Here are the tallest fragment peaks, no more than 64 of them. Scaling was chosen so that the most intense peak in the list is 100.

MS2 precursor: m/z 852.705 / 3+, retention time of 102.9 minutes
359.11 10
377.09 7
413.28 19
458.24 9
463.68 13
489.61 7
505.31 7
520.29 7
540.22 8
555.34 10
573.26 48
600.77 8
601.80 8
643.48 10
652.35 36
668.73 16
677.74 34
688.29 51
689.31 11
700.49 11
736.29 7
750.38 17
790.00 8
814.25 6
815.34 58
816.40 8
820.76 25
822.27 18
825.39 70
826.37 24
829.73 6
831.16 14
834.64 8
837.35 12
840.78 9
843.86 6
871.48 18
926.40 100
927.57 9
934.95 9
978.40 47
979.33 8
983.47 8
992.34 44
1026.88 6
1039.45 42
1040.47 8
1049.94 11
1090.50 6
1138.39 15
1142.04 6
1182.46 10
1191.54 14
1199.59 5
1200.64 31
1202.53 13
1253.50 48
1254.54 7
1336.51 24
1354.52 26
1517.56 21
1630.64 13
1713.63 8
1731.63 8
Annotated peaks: 377.09: b1 | 413.28: y7²⁺ | 458.24: y4 | 463.68: y8²⁺ | 520.29: y9²⁺ | 540.22: b2 | 555.34: y5-H2O | 573.26: y5 | 601.80: y10²⁺ | 643.48: y11-H2O²⁺ | 652.35: y11²⁺ | 677.74: b8²⁺ | 688.29: y6 | 689.31: y6 isotope | 750.38: b9-H2O²⁺ | 790.00: y13²⁺ | 815.34: b4 | 816.40: b4 isotope | 825.39: y7 | 826.37: y7 isotope | 871.48: y14²⁺ | 926.40: y8 | 927.57: y8 isotope | 934.95: b12²⁺ | 978.40: b5 | 979.33: b5 isotope | 983.47: b13-H2O²⁺ | 992.34: b13²⁺ | 1039.45: y9 | 1040.47: y9 isotope | 1049.94: b14²⁺ | 1090.50: y17²⁺ | 1138.39: b6 | 1142.04: b16²⁺ | 1182.46: b17-H2O²⁺ | 1191.54: b17²⁺ | 1202.53: y10 | 1253.50: b7 | 1254.54: b7 isotope | 1336.51: b8-H2O | 1354.52: b8 | 1517.56: b9 | 1630.64: b10 | 1713.63: b11-H2O | 1731.63: b11
Rank 1: (tmt)-FYC(cam)DYC(cam)DTYLTHDS(fo)PSVR (strong)
Modifications: a TMT 6/10/11-plex tag on the N-terminus, carbamidomethylation on C3, carbamidomethylation on C6 and formylation on S14; Theoretical neutral mass: 2555.0936 Da; Bond coverage: 15 of 17; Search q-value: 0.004; From protein: U1 small nuclear ribonucleoprotein C (SNRPC, P09234); Protein positions: 4-21; Species: Homo sapiens; Observed mass: 2555.093 Da; Residues whose order the peaks leave open: C3-D4, P15-S16

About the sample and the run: This one is from Homo sapiens. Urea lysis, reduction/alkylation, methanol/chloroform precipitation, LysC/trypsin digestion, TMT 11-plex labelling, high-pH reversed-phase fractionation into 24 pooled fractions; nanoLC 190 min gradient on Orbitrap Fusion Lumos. Conditions of this sample: run type: fraction series; strain: Jurkat; material: cells; health: T-cell acute lymphoblastic leukemia cell line; time: 4 hours; tmt channels: vehicle (DMSO) x3, ALV1 1 µM, ALV2 1 µM; fraction: 2. Digestion: trypsin. For these measurements the instrument was Orbitrap Fusion Lumos and fragmentation was done by CID. Expect fragment mass errors of up to 0.5 m/z.